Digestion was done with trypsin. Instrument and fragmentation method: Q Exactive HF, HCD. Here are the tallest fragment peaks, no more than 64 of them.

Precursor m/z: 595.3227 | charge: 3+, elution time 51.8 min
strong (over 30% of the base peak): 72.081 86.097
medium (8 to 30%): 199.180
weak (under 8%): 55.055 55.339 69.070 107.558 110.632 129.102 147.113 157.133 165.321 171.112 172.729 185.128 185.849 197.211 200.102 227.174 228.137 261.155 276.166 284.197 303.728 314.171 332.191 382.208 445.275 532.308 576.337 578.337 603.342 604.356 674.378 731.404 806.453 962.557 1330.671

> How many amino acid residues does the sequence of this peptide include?
A total of 19 residues.

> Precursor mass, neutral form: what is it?
1782.946 Da, found by subtracting 1.00728 from the m/z and multiplying the difference by 3.

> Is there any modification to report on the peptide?
Negative.

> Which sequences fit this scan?
LAELGNDAGVIGAASLANK
Assignment confidence: 99%

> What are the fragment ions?
72.081 = imm V, 86.097 = imm L/I, 129.102 = y1-H2O, 147.113 = y1, 157.133 = a2, 171.112 = internal-LG, 185.128 = b2, 200.102 = internal-GAA, 261.155 = y2, 314.171 = b3, 332.191 = y3, 445.275 = y4, 532.308 = y5, 603.342 = y6, 674.378 = y7, 731.404 = y8